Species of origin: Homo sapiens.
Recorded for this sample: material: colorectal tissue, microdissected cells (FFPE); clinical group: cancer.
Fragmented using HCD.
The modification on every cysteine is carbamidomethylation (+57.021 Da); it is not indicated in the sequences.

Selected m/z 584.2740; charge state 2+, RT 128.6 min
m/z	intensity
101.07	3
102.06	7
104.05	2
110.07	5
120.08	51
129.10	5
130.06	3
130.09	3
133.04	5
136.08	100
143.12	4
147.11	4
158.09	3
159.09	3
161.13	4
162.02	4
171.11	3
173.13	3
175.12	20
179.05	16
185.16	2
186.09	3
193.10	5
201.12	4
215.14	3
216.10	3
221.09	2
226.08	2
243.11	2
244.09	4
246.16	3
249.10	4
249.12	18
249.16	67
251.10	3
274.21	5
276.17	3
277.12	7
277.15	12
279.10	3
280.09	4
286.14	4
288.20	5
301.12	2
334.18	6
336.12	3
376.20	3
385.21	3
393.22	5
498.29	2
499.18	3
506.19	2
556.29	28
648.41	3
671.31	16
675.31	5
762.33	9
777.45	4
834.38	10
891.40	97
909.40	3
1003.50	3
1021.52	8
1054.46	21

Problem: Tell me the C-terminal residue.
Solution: R = arginine.

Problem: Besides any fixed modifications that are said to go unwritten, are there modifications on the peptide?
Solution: No, there is none to report.

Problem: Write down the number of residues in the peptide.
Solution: 9 residues in total.

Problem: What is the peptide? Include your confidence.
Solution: LYGYDYFAR [99%]

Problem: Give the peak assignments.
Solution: 120.08 immonium F, 136.08 immonium Y, 158.09 y1-NH3, 175.12 y1, 193.10 internal-YG-CO, 221.09 internal-YG, 246.16 y2, 249.16 a2, 251.10 internal-YD-CO, 277.15 b2, 279.10 internal-YD, 334.18 b3, 336.12 internal-GYD, 376.20 y3-NH3, 393.22 y3, 499.18 internal-YGYD, 556.29 y4, 671.31 y5, 834.38 y6, 891.40 y7, 1054.46 y8

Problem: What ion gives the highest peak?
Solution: The peak at m/z 136.08 comes from immonium Y, that is, the immonium ion of tyrosine.

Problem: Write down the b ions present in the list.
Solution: b2 and b3.

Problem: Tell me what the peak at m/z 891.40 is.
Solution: That's y7 at m/z 891.40, in other words the last 7 residues (GYDYFAR), charge 1+.